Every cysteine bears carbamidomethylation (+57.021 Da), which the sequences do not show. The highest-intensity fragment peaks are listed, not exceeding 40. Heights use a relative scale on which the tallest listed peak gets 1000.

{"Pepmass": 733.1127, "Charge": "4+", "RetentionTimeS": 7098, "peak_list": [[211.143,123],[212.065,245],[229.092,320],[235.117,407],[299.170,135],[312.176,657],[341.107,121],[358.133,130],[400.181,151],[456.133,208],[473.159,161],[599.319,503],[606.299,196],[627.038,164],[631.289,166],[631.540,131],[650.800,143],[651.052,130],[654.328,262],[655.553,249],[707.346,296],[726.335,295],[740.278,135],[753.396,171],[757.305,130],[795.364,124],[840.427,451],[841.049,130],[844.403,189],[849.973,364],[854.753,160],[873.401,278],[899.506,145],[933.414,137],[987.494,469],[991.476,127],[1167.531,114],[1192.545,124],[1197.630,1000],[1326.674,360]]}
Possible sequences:
- VVLPHTTGSDRISDPESFFHTTGCLR	0.90
Modified residues: only the fixed ones | Molecular formula: C127H197N37O41S | Theoretical neutral mass: 2928.4188 Da | Precursor mass error: +1.0 ppm | From protein: Plakophilin 1b (PKP1, A0A671YUV4) | Observed mass: 2928.422 Da | Residues whose order the peaks leave open: V1-L3, T6-D14, P15-F18, T22-R26
What each peak is: 606.299 is y5 | 707.346 is y6 | 726.335 is y12²⁺ | 795.364 is y21³⁺ | 841.049 is y22³⁺ | 844.403 is y7 | 873.401 is y23³⁺ | 991.476 is y8 | 1192.545 is y21²⁺
Likely interfering peptide: NNEDVNAIEPLFSVNIDHR (3+), giving 229.092 is b2 | 312.176 is y2 | 358.133 is b3 | 473.159 is b4 | 654.328 is y5 | 753.396 is y6 | 757.305 is b7 | 840.427 is y7 | 987.494 is y8 | 1197.630 is y10 | 1326.674 is y11

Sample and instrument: The sample originates from Sparus aurata. Recorded for this sample: material: skin mucus; treatment: hypoxia. The protein sample was treated with trypsin for digestion. Instrument | Q Exactive.